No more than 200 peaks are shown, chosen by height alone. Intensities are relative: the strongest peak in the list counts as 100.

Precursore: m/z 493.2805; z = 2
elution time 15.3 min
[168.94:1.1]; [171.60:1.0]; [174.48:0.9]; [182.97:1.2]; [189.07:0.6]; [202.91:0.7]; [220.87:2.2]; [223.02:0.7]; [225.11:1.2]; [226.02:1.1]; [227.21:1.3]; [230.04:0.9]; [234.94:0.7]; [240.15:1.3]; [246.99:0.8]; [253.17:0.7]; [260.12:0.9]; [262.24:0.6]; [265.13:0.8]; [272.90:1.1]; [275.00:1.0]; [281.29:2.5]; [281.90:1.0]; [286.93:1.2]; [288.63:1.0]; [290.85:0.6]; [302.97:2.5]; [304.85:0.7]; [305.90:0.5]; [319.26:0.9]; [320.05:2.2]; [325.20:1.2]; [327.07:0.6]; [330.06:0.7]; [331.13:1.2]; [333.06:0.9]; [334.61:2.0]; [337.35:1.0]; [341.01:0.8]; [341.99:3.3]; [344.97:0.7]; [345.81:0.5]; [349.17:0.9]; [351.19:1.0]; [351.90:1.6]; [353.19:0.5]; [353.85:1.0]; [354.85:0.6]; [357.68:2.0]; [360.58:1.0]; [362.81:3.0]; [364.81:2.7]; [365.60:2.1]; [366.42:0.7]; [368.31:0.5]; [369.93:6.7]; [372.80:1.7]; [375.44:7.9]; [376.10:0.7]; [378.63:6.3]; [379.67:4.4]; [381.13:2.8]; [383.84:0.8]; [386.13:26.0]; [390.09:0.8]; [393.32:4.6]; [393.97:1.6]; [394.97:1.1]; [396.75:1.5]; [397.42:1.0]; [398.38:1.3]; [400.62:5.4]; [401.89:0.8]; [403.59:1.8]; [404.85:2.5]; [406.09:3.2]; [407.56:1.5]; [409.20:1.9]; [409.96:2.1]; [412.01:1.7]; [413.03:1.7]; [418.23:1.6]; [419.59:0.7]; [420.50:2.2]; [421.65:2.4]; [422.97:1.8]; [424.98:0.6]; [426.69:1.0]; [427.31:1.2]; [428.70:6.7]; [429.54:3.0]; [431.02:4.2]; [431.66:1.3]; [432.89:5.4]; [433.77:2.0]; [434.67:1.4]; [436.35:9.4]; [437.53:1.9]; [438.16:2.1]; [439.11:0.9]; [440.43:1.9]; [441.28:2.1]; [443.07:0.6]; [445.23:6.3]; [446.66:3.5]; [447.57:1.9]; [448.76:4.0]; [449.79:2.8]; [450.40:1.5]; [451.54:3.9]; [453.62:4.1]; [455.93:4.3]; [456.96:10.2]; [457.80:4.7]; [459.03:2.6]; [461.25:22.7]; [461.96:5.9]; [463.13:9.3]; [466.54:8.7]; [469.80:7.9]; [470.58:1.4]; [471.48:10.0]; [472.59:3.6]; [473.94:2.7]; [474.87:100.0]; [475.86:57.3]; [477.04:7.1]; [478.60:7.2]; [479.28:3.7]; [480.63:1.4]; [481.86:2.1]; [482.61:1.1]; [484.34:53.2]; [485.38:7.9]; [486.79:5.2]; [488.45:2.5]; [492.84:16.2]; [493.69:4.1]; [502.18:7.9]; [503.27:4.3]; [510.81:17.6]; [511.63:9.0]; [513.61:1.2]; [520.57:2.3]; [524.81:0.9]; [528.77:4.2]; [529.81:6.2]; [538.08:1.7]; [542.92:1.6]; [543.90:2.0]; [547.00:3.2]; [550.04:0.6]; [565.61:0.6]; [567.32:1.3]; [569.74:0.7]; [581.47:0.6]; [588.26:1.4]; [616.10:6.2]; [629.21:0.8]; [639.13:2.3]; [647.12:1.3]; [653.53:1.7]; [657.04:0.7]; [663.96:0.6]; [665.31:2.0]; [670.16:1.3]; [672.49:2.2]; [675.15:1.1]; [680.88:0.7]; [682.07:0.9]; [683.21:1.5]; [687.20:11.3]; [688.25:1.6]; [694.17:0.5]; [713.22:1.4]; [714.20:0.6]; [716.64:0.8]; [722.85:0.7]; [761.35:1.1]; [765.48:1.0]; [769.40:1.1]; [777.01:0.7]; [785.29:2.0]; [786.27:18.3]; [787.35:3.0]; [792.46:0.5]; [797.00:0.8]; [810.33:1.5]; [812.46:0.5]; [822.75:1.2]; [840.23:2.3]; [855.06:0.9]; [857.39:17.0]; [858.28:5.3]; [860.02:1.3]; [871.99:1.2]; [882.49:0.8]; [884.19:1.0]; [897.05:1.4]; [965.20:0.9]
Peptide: KAVANAQQR
Posterior probability: 99%
Molecular formula: C40H72N16O13
Monoisotopic mass: 984.5465 Da
Error: -0.0 ppm
Bonds covered: 6 of 8
From protein: Uncharacterized electron transport protein YkgF (ykgF, P77536)
Protein's organism: Escherichia coli
Labelled peaks:
302.97: y2
431.02: y3
502.18: y4
687.20: y6
786.27: y7
857.39: y8
484.34: precursor-H2O²⁺
688.25: y6 iso1
787.35: y7 iso1
858.28: y8 iso1

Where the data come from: Sample from Escherichia coli. Sample details: method: C18 nanoLC, Orbitrap Fusion Lumos, positive mode, DDA CID. Peptides were generated by digestion with trypsin. Fragmentation technique: CID. Expect fragment mass errors of up to 0.5 m/z.